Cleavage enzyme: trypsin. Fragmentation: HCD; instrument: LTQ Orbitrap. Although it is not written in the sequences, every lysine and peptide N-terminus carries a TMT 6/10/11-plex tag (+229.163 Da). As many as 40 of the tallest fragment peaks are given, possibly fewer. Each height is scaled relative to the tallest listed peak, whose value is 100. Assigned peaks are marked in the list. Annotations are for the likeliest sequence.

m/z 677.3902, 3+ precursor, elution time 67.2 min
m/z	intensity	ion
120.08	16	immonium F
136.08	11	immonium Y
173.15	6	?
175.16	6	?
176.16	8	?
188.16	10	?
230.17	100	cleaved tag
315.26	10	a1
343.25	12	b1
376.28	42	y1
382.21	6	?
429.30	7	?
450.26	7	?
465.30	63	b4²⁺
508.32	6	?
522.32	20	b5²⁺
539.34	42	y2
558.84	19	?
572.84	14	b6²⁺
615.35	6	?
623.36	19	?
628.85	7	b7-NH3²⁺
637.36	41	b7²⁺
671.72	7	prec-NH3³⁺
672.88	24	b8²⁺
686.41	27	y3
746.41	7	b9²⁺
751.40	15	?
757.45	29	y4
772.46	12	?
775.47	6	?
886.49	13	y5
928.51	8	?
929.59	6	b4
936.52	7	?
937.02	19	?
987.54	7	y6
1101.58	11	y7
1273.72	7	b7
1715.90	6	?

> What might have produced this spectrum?
LKNDNTEAFYK
Assignment confidence: very high

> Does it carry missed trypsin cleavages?
Yes; the enzyme missed 1, after K2.

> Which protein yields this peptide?
DnaJ homolog subfamily C member 3 (DNAJC3, Q13217), residues 217 to 227.

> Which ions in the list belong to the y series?
y1, y2, y3, y4, y5, y6 and y7.

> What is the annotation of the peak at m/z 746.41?
The signal at m/z 746.41 is annotated b9²⁺: the first 9 residues (LKNDNTEAF), charge 2+.